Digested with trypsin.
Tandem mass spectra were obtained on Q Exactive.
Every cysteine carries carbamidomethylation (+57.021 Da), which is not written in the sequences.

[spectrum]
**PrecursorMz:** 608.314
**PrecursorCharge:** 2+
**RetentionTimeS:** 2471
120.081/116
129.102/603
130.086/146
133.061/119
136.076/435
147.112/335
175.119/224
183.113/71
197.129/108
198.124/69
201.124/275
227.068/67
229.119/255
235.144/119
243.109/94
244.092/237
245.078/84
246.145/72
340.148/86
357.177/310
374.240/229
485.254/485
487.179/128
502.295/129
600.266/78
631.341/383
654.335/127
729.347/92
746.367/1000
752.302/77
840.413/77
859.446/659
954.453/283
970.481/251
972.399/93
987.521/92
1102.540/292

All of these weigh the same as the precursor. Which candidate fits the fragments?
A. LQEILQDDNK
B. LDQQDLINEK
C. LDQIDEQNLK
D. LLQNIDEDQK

Option C. Matched ions (b and y): 2 for A, 7 for B, 10 for C and 2 for D.

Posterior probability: 99%
Fragment matches:
147.112: y1
374.240: y3
502.295: y4
631.341: y5
746.367: y6
859.446: y7
987.521: y8
1102.540: y9
229.119: b2
357.177: b3
129.102: y1-H2O
130.086: y1-NH3
729.347: y6-NH3
970.481: y8-NH3
485.254: y8-H2O²⁺
340.148: b3-NH3
201.124: a2
227.068: internal DE-H2O
243.109: internal QN
244.092: internal DQ
245.078: internal DE
487.179: internal DEQN